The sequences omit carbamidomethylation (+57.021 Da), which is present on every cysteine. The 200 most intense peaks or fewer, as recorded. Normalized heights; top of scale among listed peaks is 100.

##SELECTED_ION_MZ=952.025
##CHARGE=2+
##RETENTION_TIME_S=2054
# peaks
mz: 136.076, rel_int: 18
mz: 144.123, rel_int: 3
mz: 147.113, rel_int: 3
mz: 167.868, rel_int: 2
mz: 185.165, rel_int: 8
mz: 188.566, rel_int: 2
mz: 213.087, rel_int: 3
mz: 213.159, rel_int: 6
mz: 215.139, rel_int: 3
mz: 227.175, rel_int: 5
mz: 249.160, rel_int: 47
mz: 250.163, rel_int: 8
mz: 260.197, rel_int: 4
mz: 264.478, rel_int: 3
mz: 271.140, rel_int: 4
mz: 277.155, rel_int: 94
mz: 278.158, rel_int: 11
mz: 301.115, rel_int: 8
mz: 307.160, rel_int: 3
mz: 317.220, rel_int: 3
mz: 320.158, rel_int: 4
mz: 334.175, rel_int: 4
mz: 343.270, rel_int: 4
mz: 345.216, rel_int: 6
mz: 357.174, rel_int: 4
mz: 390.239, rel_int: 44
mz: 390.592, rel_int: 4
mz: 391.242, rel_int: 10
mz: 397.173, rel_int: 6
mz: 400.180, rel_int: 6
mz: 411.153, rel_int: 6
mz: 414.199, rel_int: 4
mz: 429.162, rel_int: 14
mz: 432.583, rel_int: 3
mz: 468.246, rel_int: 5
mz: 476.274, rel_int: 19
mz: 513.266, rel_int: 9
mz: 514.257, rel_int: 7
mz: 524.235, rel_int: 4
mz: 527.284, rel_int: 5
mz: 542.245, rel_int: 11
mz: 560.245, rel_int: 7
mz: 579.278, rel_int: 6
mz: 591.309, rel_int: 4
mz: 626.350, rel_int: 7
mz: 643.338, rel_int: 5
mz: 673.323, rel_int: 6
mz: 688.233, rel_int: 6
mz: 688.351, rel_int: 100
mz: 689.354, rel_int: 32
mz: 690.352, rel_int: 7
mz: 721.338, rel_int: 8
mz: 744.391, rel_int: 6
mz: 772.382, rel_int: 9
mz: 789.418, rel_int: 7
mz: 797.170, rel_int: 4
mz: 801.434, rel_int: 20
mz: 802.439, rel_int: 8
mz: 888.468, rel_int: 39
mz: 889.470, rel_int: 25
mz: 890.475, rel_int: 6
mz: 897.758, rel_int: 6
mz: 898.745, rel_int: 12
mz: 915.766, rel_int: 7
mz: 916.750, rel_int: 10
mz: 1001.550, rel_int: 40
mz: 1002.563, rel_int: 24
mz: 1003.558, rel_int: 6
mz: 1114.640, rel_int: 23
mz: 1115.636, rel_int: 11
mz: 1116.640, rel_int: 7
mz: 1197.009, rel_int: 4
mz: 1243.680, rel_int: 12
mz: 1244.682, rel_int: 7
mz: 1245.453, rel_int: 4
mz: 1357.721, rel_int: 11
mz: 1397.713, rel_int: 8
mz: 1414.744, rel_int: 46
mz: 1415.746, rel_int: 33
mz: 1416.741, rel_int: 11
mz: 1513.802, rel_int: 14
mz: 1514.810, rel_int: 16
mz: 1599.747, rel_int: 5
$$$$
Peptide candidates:
1. YLLVGNEILSLPDSELK | 0.99
Chemical formula: C87H143N19O28; Monoisotopic mass: 1902.0350 Da; Intensity explained: 79%; Measured neutral mass: 1902.035 Da; Order taken from the database: Y1-L2, P12-D13
Interpreted peaks: 136.08 -> Y immonium | 147.11 -> y1 | 185.17 -> internal LV-28 | 213.09 -> internal PD | 213.16 -> internal LV | 227.18 -> internal LL | 249.16 -> a2 | 250.16 -> a2 iso1 | 260.20 -> y2 | 271.14 -> internal VGN | 277.16 -> b2 | 278.16 -> b2 iso1 | 301.12 -> internal GNE | 357.17 -> internal NEI | 390.24 -> b3 | 391.24 -> b3 iso1 | 400.18 -> internal VGNE | 414.20 -> internal GNEI | 429.16 -> internal PDSE | 476.27 -> y4 | 542.25 -> internal PDSEL | 688.35 -> y6 | 689.35 -> y6 iso1 | 690.35 -> y6 iso2 | 772.38 -> b7-17 | 789.42 -> b7 | 801.43 -> y7 | 802.44 -> y7 iso1 | 888.47 -> y8 | 889.47 -> y8 iso1 | 890.48 -> y8 iso2 | 1001.55 -> y9 | 1114.64 -> y10 | 1115.64 -> y10 iso1 | 1116.64 -> y10 iso2 | 1243.68 -> y11 | 1244.68 -> y11 iso1 | 1357.72 -> y12 | 1397.71 -> y13-17 | 1414.74 -> y13 | 1415.75 -> y13 iso1 | 1416.74 -> y13 iso2 | 1513.80 -> y14 | 1514.81 -> b14

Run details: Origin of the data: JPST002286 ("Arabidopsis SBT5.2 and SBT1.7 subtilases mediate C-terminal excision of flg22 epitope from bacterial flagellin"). Digestion was done with trypsin. Instrument: Q Exactive; fragmentation: HCD.